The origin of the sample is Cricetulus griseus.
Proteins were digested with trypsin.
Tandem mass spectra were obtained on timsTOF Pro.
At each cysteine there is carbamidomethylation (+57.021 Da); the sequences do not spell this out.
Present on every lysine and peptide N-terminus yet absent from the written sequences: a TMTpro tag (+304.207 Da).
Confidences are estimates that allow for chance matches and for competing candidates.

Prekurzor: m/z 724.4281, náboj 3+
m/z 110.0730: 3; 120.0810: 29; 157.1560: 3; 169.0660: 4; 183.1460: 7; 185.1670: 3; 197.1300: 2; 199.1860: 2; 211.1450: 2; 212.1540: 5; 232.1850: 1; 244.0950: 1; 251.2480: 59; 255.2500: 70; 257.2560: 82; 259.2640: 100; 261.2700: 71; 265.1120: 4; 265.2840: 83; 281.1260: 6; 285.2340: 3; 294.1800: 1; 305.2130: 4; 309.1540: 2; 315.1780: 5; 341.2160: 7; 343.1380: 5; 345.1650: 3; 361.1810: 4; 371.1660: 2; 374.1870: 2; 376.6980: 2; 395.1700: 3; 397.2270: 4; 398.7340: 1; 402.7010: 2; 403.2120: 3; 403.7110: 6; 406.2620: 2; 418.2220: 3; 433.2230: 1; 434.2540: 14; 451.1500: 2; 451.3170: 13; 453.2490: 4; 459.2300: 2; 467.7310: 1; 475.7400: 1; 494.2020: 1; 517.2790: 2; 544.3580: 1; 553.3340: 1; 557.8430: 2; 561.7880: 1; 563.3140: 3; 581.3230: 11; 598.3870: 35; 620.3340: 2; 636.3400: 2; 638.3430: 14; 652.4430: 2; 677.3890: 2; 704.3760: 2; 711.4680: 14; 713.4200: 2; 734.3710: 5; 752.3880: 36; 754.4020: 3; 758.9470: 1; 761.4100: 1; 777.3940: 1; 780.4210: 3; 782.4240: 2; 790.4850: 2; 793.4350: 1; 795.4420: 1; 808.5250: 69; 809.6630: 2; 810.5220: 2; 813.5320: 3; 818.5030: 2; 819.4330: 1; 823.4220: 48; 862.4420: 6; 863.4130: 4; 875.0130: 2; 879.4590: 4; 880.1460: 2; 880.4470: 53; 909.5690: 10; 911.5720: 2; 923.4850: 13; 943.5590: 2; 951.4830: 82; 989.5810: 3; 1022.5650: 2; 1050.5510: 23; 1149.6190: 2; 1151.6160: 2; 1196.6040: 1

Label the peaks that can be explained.
120.08 → imm(F)
211.15 → internal-PL
305.21 → whole tag
406.26 → a1
434.25 → b1
451.32 → y1
553.33 → a2
563.31 → b2-H2O
581.32 → b2
598.39 → y2
620.33 → b3-H2O
638.34 → b3
711.47 → y3
734.37 → b4-H2O
752.39 → b4
758.95 → y12-NH3++
808.53 → y4
823.42 → b5
862.44 → b6-H2O
863.41 → b6-NH3
880.45 → b6
909.57 → y5
923.49 → a7
951.48 → b7
1050.55 → b8
1149.62 → b9

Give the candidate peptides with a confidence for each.
#1 EFGNAGAVVLTPLFK: 0.99

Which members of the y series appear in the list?
y1, y2, y3, y4 and y5.

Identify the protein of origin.
N-terminal kinase-like protein (Scyl1, G3IGT2), residues 322 to 336.

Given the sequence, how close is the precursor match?
The theoretical m/z is 724.4289, which gives an error of -1.0 ppm.